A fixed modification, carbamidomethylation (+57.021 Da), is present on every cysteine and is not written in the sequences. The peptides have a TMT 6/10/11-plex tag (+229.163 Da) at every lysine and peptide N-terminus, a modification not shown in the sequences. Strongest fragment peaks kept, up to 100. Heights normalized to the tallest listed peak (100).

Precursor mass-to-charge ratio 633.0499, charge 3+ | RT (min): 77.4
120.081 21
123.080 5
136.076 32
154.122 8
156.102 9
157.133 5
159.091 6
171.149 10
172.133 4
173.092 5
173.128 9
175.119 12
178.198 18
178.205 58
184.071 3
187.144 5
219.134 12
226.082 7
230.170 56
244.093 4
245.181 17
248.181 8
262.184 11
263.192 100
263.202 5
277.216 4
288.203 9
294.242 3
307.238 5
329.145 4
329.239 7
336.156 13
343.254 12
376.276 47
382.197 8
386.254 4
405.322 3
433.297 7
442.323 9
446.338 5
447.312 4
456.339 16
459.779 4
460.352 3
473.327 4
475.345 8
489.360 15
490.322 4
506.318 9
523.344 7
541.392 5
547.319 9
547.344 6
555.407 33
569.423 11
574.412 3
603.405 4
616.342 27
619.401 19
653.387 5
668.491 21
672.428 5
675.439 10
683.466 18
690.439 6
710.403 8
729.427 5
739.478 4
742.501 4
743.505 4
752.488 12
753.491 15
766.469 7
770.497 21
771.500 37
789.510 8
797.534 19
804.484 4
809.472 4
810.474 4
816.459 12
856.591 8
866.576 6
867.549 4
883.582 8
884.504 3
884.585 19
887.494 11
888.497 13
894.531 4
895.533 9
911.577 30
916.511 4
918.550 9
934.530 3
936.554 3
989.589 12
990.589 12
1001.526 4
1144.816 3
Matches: {"LIFSVEAVVYNGK": 0.90}
Monoisotopic mass: 1896.1126 Da
Error: +8.0 ppm
Share of listed intensity explained: 26%
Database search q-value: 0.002
Organism: Mus musculus
Neutral mass: 1896.128 Da
Assigned peaks: y1 = 376.276, y2 = 433.297, y3 = 547.344, y4 = 710.403, y5 = 809.472, b1 = 343.254, b2 = 456.339, b3 = 603.405, b4 = 690.439, b5 = 789.510, b6 = 918.550, b7 = 989.589, b4-H2O = 672.428, b5-H2O = 771.500, Imm-F = 120.081, Imm-Y = 136.076, intact tag = 230.170, b7 M+1 = 990.589

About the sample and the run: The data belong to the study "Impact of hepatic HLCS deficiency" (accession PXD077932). Sample source (organism): Mus musculus. Conditions of this sample: run type: fraction series; material: liver; genotype: Hlcs floxed; time: 24 h fasted; tmt mix: eGFP-injected control and iCre-injected Hlcs liver knockout; fraction: 24. The protease here was trypsin. Spectra from Orbitrap Fusion Lumos, fragmentation method HCD.